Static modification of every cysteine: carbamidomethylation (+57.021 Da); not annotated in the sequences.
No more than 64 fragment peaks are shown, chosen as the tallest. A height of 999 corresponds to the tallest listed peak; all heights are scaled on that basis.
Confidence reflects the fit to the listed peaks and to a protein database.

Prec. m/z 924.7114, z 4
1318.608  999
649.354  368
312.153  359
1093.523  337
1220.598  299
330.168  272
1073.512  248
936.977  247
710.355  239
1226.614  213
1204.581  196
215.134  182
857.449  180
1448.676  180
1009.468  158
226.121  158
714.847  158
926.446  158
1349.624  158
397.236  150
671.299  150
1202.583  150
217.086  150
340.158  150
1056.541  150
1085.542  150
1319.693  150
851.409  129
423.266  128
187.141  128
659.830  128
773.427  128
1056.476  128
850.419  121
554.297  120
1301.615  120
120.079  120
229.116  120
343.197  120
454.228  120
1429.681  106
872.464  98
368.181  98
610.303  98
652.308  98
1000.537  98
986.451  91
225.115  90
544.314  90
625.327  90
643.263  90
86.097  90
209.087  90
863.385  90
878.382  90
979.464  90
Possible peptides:
1) LDTLVEFPIRDLDFSEFVIQPQNESNPELYK [90%]
PTMs: none; Mass error: -6.5 ppm; Backbone bonds with an ion: 8 of 30; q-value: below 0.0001; Protein match: Ubiquitin carboxyl-terminal hydrolase 11 (USP11, P51784); Position in protein: 841-871; Organism: Homo sapiens; Order taken from the database: L1-D2, L4-Q20, P21-Q22, S25-N26, P27-E28, L29-K31
Ion assignments:
1318.608 y11
649.354 y5
312.153 b3-H2O
1093.523 y9
330.168 b3
936.977 b16-H2O++
714.847 y12-H2O++
340.158 internal PQN
423.266 y3
659.830 y11++
850.419 y7
1301.615 y11-NH3
120.079 immonium F
229.116 b2
454.228 internal NPEL
1429.681 y12-NH3
872.464 b15-H2O++
86.097 immonium L/I
979.464 y8

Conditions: Source species: Homo sapiens. Conditions of this sample: material: induced pluripotent stem cells; strain: 32R1-P32. Cleaved with trypsin. Acquired on TripleTOF 5600.